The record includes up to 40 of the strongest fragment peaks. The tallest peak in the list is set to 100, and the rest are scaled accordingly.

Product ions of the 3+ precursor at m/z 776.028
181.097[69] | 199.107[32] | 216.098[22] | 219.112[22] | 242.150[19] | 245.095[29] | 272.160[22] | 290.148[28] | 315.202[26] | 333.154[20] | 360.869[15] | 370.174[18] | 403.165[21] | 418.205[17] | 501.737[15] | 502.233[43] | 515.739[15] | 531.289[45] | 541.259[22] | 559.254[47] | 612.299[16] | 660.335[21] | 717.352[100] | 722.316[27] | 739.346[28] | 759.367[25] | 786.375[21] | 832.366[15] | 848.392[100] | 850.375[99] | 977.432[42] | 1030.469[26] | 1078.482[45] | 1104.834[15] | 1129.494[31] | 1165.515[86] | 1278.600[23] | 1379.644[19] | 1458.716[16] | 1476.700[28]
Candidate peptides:
1) M[+15.9949]PSAVGYQPTLSTEMGELQDR	99%
Molecular formula: C97H156N26O36S2
Backbone bonds with an ion: 17 of 20
Protein match: ATP synthase subunit beta 2 (atpD2, Q8KAC9)
Location: 264-284
Protein's organism: Chlorobaculum tepidum
Order not shown by the fragments: M1-P2, S3-A4, D20-R21
Matched peaks:
* 717.352 = y6+
* 848.392 = y7+
* 850.375 = b8+
* 1165.515 = y10+
* 181.097 = b2-CH4SO+
* 559.254 = b6+
* 531.289 = y4+
* 1078.482 = y9+
* 502.233 = b5+
* 977.432 = y8+
* 199.107 = internal PT
* 245.095 = b2+
* 1476.700 = y13+
* 290.148 = y2+
* 722.316 = b7+
* 1030.469 = b10-H2O+
* 1278.600 = y11+
* 660.335 = y5+
* 786.375 = b8-CH4SO+
* 403.165 = b4+
* 1379.644 = y12+
* 242.150 = internal LQ
* 418.205 = y3+
* 832.366 = b8-H2O+

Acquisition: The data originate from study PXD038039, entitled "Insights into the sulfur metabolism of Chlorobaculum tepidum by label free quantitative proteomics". Taxon: Chlorobaculum tepidum TLS. Experimental condition: material: whole cell lysate; time: 40 hours post incubation. Proteins were subjected to digestion with trypsin. Peptides were fragmented with HCD.